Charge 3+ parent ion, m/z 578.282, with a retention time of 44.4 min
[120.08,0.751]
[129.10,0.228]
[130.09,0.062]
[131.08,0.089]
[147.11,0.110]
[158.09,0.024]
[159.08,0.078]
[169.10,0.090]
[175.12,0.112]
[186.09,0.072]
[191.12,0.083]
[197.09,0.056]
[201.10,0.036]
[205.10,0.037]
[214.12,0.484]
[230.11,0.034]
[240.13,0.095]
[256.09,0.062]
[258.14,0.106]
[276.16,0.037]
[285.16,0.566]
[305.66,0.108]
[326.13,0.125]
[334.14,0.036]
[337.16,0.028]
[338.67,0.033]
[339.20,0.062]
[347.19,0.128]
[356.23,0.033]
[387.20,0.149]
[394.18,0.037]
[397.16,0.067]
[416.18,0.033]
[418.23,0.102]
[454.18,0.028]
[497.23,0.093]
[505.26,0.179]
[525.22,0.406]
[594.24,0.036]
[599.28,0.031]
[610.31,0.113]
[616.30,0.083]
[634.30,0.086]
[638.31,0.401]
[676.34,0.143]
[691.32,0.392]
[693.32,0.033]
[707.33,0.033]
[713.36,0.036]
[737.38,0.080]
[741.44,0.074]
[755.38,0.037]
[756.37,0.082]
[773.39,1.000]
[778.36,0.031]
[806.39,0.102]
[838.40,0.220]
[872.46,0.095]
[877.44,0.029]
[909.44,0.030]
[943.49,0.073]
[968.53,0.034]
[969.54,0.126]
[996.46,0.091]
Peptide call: MGHAGAIVSAFGESAAEK - very high
Modifications: none
Calculated mass: 1731.8250 Da
Backbone bonds with an ion: 15 of 17
Observed mass: 1731.824 Da
Order taken from the database: M1-H3
Assigned peaks: imm F (120.08), y1-H2O (129.10), y1-NH3 (130.09), int(SA-CO) (131.08), y1 (147.11), int(SA) (159.08), y4-NH3++ (201.10), int(FG) (205.10), int(SAA) (230.11), y2-H2O (258.14), y2 (276.16), b3 (326.13), int(FGE) (334.14), y7-H2O++ (337.16), y3 (347.19), b4 (397.16), y4 (418.23), b5 (454.18), a6 (497.23), y5 (505.26), b6 (525.22), a7 (610.31), y6 (634.30), b7 (638.31), y7 (691.32), b8 (737.38), b9-H2O (806.39), y8 (838.40), b10-H2O (877.44), y9 (909.44), y10 (996.46)

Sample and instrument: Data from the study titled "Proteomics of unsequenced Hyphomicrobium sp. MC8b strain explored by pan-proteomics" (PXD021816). The analysed material came from Hyphomicrobium sp. MC8b. Proteins were subjected to digestion with trypsin. Recorded on Q Exactive HF.